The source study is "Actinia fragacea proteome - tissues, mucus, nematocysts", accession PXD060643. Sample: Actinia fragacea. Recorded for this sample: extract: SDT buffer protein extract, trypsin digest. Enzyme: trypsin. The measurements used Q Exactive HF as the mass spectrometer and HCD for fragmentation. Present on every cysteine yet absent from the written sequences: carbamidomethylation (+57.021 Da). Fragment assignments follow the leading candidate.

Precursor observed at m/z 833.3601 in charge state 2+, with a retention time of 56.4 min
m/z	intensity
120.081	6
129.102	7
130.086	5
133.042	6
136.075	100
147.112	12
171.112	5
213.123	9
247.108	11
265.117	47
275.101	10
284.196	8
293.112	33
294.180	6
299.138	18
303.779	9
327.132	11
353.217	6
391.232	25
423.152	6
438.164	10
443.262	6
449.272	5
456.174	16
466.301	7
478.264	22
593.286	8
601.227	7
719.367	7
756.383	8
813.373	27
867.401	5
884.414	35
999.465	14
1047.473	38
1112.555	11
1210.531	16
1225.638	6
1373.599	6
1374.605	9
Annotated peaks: 120.081 imm(F); 129.102 y1-H2O; 130.086 y1-NH3; 136.075 imm(Y); 147.112 y1; 265.117 a2; 275.101 b2-H2O; 293.112 b2; 294.180 y2; 299.138 int. YY-CO; 327.132 int. YY; 391.232 y3; 423.152 int. GYDS; 438.164 b3-H2O; 456.174 b3; 478.264 y4; 593.286 y5; 601.227 b4-H2O; 813.373 y7; 884.414 y8; 1047.473 y9; 1210.531 y10; 1373.599 y11; 1374.605 y11 13C
Interpretation: EYYYYAGYDSPFK
Match probability: 99%
Also possible: -
Mods: none
Formula: C82H100N14O24
Mass error: +1.3 ppm
Intensity explained: 80%
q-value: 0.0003
Observed mass: 1664.706 Da
Stretches of unproven order: E1-Y2, G7-Y8